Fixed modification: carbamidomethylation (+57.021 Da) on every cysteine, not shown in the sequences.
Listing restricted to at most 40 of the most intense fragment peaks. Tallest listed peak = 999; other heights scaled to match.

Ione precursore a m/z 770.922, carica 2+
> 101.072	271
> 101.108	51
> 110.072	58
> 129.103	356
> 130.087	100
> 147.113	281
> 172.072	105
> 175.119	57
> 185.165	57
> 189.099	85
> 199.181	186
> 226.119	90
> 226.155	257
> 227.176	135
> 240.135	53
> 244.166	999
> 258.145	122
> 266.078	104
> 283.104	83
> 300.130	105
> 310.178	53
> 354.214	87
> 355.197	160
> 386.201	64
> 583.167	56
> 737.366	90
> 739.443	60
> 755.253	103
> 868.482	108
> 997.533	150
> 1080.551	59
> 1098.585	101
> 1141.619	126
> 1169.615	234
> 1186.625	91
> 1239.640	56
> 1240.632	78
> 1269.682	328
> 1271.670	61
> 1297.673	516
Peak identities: y1 at 147.11, y2 at 244.17, b2 at 227.18, b6 at 739.44, b7 at 868.48, b8 at 997.53, b9 at 1098.59, b10 at 1169.62, b11 at 1297.67, y1-H2O at 129.10, y1-NH3 at 130.09, y2-H2O at 226.16, y3-H2O at 354.21, y3-NH3 at 355.20, a2 at 199.18, a10 at 1141.62, a11 at 1269.68, int. QP at 226.12, Q immonium at 101.07, K immonium at 101.11
First choice: ILIQRDEETAQPK
Confidence: near certain
Mods: none
Theoretical neutral mass: 1539.8257 Da
Matched intensity: 75%
Bond coverage: 8 of 12
From protein: uracil phosphoribosyltransferase (NCU01446, V5ILW3)
Species: Neurospora crassa
Neutral mass: 1539.829 Da
Residues the ladder does not order: I3-D6

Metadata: The sample comes from Neurospora crassa. Experimental condition: strain: FGSC 2489; genotype: wild type; medium: Vogel's salts, pre-grown on 2% sucrose; treatment: cellobiose; dose: 0.5%; time: 2 minute. Enzyme used for proteolysis: trypsin. MS/MS acquired on Q Exactive.